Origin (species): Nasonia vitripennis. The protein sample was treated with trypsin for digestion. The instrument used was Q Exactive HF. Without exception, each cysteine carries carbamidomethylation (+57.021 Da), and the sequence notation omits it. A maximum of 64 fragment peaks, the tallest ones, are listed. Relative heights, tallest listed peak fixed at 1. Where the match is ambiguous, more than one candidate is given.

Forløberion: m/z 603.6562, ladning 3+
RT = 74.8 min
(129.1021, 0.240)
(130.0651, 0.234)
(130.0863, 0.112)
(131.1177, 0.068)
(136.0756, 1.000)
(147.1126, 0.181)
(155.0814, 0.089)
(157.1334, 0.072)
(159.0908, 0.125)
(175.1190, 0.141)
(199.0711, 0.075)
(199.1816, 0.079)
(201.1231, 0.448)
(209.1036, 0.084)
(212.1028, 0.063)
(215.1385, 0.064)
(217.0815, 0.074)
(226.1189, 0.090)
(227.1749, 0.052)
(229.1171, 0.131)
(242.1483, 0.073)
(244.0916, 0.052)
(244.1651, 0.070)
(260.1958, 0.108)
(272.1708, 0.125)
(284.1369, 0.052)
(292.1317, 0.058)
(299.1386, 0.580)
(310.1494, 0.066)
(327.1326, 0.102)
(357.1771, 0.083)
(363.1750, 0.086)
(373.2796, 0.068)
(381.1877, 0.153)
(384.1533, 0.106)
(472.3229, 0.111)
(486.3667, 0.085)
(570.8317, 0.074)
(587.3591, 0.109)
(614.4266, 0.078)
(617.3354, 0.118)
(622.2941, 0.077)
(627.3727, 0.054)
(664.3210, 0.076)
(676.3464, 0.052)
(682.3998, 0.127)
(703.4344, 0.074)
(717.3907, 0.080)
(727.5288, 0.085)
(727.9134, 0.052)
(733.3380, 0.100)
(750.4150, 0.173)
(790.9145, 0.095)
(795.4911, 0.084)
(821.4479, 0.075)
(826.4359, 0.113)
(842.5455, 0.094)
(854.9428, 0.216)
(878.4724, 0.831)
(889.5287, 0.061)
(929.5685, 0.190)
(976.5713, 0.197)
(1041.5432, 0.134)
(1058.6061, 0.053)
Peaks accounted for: 129.1021 y1-18, 929.5685 y8, 147.1126 y1, 750.4150 y13^2+, 381.1877 b4, 159.0908 imm. W, 130.0863 y1-17, 260.1958 y2, 733.3380 b7-18, 842.5455 y7, 363.1750 b4-18, 486.3667 y4, 209.1036 b2, 357.1771 int. DLQ, 614.4266 y5, 664.3210 b6, 373.2796 y3, 310.1494 b3, 1058.6061 y9
Leading candidate: AHTAPWSESDLQLLIK
Match probability: 99%
Modifications: none; Theoretical neutral mass: 1807.9468 Da; Mass error: -0.0 ppm; Intensity explained: 24%; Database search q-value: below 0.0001; Precursor neutral mass: 1807.947 Da
Likely co-fragmented peptide: YYGAYDLLAR (2+, m/z 602.80): 175.1190 y1, 327.1326 b2, 384.1533 b3, 472.3229 y4, 821.4479 y7, 878.4724 y8, 1041.5432 y9